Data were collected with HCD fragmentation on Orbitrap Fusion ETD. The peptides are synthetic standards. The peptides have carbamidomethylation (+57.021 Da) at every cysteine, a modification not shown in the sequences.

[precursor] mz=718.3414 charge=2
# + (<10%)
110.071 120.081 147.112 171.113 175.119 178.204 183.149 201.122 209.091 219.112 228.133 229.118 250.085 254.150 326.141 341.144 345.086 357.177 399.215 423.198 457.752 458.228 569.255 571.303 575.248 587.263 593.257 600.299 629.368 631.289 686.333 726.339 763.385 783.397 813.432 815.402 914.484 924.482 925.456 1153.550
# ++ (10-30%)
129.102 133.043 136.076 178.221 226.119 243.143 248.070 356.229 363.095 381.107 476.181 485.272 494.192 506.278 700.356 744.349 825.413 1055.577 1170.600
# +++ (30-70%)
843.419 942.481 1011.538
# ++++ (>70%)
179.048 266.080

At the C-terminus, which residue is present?
Cysteine, C.

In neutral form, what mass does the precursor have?
1434.668 Da, which is the difference m/z − 1.00728 multiplied by 2.

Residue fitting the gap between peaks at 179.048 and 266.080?
With a residue mass of 87.032, serine (S) matches the gap of 87.032.

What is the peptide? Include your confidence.
NKIEDGSVVLDSC - 0.99

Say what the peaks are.
immonium C(cam): 133.043
y1: 179.048
internal LD-CO: 201.122
b2-NH3: 226.119
internal LD: 229.118
b2: 243.143
y2-H2O: 248.070
y2: 266.080
b3: 356.229
y3-H2O: 363.095
y3: 381.107
y4-H2O: 476.181
b4: 485.272
y4: 494.192
y5-H2O: 575.248
y5: 593.257
b5: 600.299
b7-H2O: 726.339
b7: 744.349
b8-H2O: 825.413
b8: 843.419
a9: 914.484
b9-H2O: 924.482
b9-NH3: 925.456
b9: 942.481
b10: 1055.577
b11: 1170.600

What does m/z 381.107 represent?
Assignment for m/z 381.107: y3, i.e. the last 3 residues (DSC), charge 1+.

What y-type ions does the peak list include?
y1, y2, y3, y4 and y5.

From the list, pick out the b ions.
b2, b3, b4, b5, b7, b8, b9, b10 and b11.

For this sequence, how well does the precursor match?
The expected m/z is 718.3403, making the error +1.5 ppm.